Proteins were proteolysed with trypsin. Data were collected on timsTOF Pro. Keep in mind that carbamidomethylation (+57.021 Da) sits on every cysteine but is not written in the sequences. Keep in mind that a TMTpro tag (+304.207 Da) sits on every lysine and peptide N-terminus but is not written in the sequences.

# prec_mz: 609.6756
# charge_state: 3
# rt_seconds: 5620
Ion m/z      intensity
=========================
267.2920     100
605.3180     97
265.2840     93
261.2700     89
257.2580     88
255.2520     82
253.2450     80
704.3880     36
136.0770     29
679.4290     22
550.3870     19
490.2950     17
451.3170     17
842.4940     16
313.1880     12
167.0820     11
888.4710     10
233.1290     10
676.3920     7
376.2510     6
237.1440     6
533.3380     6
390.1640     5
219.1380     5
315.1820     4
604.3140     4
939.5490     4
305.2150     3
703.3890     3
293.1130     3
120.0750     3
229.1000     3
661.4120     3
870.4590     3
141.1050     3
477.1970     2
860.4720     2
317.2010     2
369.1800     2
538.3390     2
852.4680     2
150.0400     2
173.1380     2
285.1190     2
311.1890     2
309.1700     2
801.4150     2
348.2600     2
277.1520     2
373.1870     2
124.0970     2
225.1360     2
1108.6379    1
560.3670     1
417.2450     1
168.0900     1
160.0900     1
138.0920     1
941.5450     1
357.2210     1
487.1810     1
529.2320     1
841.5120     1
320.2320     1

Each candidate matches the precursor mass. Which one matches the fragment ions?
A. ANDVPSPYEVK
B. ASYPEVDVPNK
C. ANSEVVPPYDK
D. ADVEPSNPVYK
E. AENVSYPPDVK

A, which is ANDVPSPYEVK.

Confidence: high
What each peak is:
136.0770  imm. Y
305.2150  whole tag
348.2600  a(1)+
376.2510  b(1)+
390.1640  PYE internal
451.3170  y(1)+
477.1970  SPYE internal
490.2950  b(2)+
550.3870  y(2)+
605.3180  b(3)+
661.4120  y(3)-H2O+
676.3920  a(4)+
679.4290  y(3)+
704.3880  b(4)+
842.4940  y(4)+
860.4720  a(6)+
870.4590  b(6)-H2O+
888.4710  b(6)+
939.5490  y(5)+